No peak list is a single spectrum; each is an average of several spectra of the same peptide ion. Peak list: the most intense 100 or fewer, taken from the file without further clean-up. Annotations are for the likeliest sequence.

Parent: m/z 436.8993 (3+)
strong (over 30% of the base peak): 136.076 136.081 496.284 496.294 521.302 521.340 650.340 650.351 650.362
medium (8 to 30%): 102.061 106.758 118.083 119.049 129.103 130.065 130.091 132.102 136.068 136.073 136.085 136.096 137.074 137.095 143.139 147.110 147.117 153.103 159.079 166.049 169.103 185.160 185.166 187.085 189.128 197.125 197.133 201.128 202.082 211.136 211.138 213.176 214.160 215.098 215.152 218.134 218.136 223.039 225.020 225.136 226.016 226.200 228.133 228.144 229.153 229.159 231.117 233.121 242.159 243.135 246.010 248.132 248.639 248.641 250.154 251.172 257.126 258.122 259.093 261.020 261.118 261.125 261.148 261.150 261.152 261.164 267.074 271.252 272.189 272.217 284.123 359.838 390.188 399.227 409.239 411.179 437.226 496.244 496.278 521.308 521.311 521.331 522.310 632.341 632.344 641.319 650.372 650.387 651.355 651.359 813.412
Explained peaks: 147.110 is y1 +K; 521.308 is y4 +LNF; 261.152 is y4²⁺; 650.351 is y5 +E; 813.412 is y6 +Y; 399.227 is b4; 496.278 is b5 +P; 129.103 is y1-H2O; 632.341 is y5-H2O; 641.319 is b6-H2O; 185.166 is a2; 284.123 is internal DAP; 136.076 is Imm-Y
Peptide call: LVDAPYELNFK
Confidence in the match: confident, 99%
Not ruled out: none
Elemental formula: C62H93N13O18
Monoisotopic mass: 1307.6762 Da
Bonds covered: 5 of 10
Order not fixed by the main ion series: L1-A4, L8-F10

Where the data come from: The sample was obtained from Zea mays. The method of fragmentation was CID.